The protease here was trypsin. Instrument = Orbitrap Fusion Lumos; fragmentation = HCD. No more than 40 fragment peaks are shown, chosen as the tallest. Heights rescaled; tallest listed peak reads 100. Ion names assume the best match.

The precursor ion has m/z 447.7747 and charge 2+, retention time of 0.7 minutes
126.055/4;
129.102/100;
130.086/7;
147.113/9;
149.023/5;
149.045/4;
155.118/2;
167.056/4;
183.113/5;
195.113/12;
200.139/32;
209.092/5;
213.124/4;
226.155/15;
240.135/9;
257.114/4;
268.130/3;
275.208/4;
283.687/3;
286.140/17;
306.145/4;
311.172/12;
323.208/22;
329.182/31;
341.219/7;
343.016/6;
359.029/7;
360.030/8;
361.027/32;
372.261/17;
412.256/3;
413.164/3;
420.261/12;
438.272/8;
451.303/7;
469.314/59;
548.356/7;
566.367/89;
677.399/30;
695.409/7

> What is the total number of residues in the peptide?
A total of 8 residues.

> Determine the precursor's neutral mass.
893.535 Da, the result of (m/z minus 1.00728) times 2.

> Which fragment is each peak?
m/z 129.102: y1-H2O
m/z 566.367: y5
m/z 469.314: y4
m/z 200.139: b2
m/z 329.182: b3
m/z 677.399: y6-H2O
m/z 323.208: internal-PPK
m/z 372.261: y3
m/z 226.155: internal-PK
m/z 311.172: b3-H2O
m/z 195.113: internal-PP
m/z 420.261: internal-PPPK
m/z 147.113: y1
m/z 130.086: y1-NH3
m/z 451.303: y4-H2O
m/z 695.409: y6
m/z 183.113: b2-NH3
m/z 275.208: y2
m/z 283.687: y5^2
m/z 412.256: y7^2

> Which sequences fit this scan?
AKEPPPKK
Match confidence: confident, 99%

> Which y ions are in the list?
y1, y2, y3, y4, y5, y6 and y7.